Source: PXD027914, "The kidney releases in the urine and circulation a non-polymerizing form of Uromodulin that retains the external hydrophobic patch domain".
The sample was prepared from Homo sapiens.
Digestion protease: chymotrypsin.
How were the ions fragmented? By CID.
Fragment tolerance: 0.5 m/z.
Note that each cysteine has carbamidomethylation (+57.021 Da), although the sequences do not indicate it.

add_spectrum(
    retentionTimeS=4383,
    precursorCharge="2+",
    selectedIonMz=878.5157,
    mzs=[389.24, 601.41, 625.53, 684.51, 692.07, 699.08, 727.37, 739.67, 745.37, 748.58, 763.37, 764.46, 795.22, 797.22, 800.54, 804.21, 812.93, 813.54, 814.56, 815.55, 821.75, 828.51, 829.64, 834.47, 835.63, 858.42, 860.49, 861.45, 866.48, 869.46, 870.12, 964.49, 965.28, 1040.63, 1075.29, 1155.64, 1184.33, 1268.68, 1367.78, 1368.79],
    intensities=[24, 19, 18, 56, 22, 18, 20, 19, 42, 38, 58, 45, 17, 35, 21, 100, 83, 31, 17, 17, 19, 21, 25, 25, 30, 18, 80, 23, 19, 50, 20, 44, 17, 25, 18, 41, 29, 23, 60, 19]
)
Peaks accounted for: 389.24 y3, 601.41 y5, 684.51 b13++, 748.58 b14++, 812.93 b15++, 828.51 b8, 869.46 parent-H2O++, 1040.63 b10, 1155.64 b11, 1268.68 b12, 1367.78 b13, 1368.79 b13 isotope
Proposed peptide: VEKGTQGKIVDLVKEL
Probability correct: 99%
Elemental formula: C78H138N20O25
Theoretical neutral mass: 1755.0142 Da
Bond coverage: 7 of 15
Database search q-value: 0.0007
From protein: Alpha-1-antitrypsin (SERPINA1, P01009)
Position in protein: 185-200
Protein's organism: Homo sapiens
Observed mass: 1755.017 Da
Order taken from the database: V1-K8, I9-V10